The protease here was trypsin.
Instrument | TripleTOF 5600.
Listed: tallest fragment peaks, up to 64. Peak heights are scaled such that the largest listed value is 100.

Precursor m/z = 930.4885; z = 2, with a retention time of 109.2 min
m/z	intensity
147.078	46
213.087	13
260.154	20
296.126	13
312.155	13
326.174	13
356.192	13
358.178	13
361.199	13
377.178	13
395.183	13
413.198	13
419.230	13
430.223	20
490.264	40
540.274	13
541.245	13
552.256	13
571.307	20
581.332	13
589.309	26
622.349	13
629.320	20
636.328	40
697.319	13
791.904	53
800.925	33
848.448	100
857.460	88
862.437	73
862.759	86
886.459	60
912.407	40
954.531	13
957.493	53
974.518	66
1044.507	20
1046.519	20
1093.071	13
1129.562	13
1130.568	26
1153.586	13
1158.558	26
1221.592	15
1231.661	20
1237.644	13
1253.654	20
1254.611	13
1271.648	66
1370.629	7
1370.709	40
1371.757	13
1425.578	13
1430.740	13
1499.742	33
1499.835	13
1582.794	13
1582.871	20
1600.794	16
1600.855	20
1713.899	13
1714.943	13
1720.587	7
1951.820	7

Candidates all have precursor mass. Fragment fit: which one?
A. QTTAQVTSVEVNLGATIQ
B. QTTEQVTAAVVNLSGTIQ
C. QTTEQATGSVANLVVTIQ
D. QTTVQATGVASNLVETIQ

Option D.

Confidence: secure
Marked peaks:
- 974.52: y9
- 1271.65: b13
- 886.46: b9
- 957.49: b10
- 147.08: y1
- 1370.71: b14
- 1499.74: b15
- 589.31: y5
- 1130.57: a12
- 1158.56: b12
- 260.15: y2
- 430.22: b4
- 571.31: y5-H2O
- 629.32: b6
- 1044.51: b11
- 1231.66: y12
- 1253.65: b13-H2O
- 1600.79: b16
- 213.09: b2-NH3
- 361.20: y3
- 413.20: b4-NH3
- 540.27: b5-H2O
- 1254.61: b13-NH3
- 1430.74: y14
- 1582.79: b16-H2O
- 1713.90: b17